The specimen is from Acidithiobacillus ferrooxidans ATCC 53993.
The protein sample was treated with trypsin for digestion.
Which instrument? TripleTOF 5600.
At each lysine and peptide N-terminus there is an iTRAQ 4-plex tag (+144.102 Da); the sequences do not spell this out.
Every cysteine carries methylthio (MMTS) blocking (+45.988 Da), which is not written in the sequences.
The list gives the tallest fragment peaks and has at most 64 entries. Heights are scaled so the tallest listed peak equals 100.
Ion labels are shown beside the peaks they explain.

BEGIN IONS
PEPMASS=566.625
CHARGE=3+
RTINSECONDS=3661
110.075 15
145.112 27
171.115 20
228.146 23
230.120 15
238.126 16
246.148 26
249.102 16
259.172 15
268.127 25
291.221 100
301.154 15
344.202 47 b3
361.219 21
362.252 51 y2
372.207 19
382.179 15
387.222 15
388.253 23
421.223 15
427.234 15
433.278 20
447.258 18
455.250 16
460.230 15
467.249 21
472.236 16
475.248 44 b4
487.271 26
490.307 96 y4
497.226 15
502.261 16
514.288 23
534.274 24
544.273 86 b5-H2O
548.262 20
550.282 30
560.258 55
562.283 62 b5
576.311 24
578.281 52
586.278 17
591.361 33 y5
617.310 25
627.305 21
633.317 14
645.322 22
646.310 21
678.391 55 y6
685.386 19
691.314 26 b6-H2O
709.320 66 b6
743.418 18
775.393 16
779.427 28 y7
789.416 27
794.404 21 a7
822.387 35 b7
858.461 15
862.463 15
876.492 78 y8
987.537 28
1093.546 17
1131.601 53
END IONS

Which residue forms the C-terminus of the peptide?
Lysine, symbol K.

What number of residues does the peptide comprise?
Residues: 15.

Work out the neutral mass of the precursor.
From (m/z − 1.00728) × 3 we get 1696.853 Da.

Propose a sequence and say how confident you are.
AAGMSM[Oxidation]IPTSTGAAK
Confidence in the match: 0.98

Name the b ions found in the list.
b3, b4, b5, b6 and b7.